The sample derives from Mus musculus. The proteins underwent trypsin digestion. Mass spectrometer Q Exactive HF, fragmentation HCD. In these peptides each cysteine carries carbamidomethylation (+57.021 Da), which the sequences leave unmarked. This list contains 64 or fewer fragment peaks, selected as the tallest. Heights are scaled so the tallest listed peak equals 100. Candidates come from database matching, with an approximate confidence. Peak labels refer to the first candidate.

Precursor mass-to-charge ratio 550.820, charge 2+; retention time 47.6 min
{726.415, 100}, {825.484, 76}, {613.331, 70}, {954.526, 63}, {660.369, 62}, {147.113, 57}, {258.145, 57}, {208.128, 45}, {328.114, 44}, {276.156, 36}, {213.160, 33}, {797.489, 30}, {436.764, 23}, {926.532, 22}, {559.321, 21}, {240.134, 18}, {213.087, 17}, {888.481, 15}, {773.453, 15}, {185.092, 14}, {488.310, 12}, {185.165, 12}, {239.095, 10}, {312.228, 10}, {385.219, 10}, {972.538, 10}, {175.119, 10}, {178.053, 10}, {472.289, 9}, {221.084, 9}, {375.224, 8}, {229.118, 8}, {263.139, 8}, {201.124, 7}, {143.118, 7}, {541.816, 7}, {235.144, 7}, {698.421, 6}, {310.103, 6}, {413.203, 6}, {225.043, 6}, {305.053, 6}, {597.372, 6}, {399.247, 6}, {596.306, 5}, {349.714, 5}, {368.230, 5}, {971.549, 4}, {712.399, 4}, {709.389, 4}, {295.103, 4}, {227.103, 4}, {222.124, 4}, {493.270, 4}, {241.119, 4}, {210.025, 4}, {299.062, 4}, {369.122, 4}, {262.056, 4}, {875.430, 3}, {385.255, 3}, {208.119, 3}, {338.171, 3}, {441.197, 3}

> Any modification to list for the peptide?
No, there is none to report.

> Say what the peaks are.
y1+ (147.11), y2+ (276.16), y3+ (375.22), y4+ (488.31), y7++ (436.76), b2+ (229.12), b3+ (385.22), b5+ (613.33), b6+ (726.42), b7+ (825.48), b8+ (954.53), y2-H2O+ (258.15), b5-NH3+ (596.31), b6-NH3+ (709.39), a2+ (201.12), a6+ (698.42), a7+ (797.49), a8+ (926.53), p-H2O++ (541.82), internal-LV-CO (185.17), internal-LV (213.16)

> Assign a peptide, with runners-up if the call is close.
IDRLDLVEK
How sure: 0.99

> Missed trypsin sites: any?
n = 1; after R3.